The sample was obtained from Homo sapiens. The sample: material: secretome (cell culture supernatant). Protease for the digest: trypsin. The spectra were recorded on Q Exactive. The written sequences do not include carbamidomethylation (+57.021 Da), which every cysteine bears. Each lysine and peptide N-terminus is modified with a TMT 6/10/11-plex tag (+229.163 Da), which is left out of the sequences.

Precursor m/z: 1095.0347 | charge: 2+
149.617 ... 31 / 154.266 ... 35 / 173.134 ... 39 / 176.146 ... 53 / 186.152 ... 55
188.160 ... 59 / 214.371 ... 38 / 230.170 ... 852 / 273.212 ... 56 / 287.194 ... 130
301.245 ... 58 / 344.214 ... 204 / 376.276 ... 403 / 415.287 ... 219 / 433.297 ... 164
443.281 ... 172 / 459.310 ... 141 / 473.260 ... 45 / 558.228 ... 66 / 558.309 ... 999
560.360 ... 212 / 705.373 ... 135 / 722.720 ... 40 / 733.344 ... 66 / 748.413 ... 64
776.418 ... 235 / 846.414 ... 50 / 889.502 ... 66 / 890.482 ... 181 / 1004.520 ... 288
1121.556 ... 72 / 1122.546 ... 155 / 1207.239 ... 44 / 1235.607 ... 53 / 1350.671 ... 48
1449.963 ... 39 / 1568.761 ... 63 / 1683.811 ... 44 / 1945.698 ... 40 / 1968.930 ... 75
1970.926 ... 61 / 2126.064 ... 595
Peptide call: GGVDFALDCAGGSETM[Oxidation]K (secure)
Elemental formula: C86[13C]8H151N21[15N]2O32S2; Monoisotopic mass: 2188.0546 Da; Error: +0.1 ppm; Intensity explained: 67%; Bonds covered: 10 of 16; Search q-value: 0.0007; Neutral mass: 2188.055 Da; Order not fixed by the main ion series: C9-A10, G11-M16
Assignments:
ion	m/z
y1	376.276
b1	287.194
b2	344.214
b3	443.281
b4	558.309
b5	705.373
b6	776.418
b7	889.502
b8	1004.520
b10	1235.607
y2-CH4SO	459.310
y3-CH4SO	560.360
y7-CH4SO	890.482
a3	415.287
cleaved tag	230.170